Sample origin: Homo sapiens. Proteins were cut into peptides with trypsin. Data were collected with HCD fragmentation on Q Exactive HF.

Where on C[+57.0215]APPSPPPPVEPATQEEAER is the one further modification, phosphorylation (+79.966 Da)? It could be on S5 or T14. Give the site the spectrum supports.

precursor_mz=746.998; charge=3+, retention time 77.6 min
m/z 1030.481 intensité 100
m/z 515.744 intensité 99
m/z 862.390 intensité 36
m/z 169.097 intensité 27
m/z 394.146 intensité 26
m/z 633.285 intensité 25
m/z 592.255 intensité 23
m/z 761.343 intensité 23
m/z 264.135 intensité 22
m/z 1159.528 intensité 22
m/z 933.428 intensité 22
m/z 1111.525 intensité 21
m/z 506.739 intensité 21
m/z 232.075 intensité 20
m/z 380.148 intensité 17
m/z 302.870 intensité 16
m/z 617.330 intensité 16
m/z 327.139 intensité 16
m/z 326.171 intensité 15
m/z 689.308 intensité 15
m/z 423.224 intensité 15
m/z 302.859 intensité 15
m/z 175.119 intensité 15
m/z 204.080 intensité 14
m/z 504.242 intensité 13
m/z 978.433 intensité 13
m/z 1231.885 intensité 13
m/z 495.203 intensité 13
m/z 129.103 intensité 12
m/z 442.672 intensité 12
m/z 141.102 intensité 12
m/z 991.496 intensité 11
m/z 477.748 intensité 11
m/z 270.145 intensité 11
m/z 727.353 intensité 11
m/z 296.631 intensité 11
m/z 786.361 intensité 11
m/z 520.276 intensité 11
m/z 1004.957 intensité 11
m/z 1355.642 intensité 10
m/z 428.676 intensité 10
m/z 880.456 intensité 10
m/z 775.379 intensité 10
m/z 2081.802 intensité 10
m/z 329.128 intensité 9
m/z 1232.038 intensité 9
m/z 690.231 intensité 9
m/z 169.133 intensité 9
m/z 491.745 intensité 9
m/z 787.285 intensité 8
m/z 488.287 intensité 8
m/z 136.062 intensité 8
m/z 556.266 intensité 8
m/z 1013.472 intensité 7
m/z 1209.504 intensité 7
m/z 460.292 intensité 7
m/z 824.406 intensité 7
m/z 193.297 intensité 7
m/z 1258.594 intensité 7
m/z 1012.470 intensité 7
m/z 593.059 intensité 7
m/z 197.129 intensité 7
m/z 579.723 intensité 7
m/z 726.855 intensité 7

The position is S5, as in C[+57.0215]APPS[+79.9663]PPPPVEPATQEEAER. The ion evidence from y9++ at 515.744, y7+ at 862.390 and y9+ at 1030.481 matches a modified S5 and not a modification on T14.

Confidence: 0.99
Peak labels: 175.119 is y1+ | 504.242 is y4+ | 633.285 is y5+ | 761.343 is y6+ | 862.390 is y7+ | 933.428 is y8+ | 1030.481 is y9+ | 515.744 is y9++ | 1159.528 is y10+ | 1258.594 is y11+ | 1355.642 is y12+ | 726.855 is y13++ | 775.379 is y14++ | 232.075 is b2+ | 329.128 is b3+ | 690.231 is b6+ | 787.285 is b7+ | 1209.504 is b11+ | 1012.470 is y9-H2O+ | 506.739 is y9-H2O++ | 495.203 is b5-H3PO4+ | 592.255 is b6-H3PO4+ | 689.308 is b7-H3PO4+ | 786.361 is b8-H3PO4+ | 1111.525 is b11-H3PO4+ | 204.080 is a2+ | 141.102 is int. AP-CO | 169.097 is int. AP | 169.133 is int. PV-CO | 197.129 is int. PV | 270.145 is int. PAT | 326.171 is int. PVE | 423.224 is int. PPVE | 488.287 is int. PPPPV | 520.276 is int. PPPVE | 617.330 is int. PPPPVE | 727.353 is y13++ M+1 | 1013.472 is y9-H2O+ M+1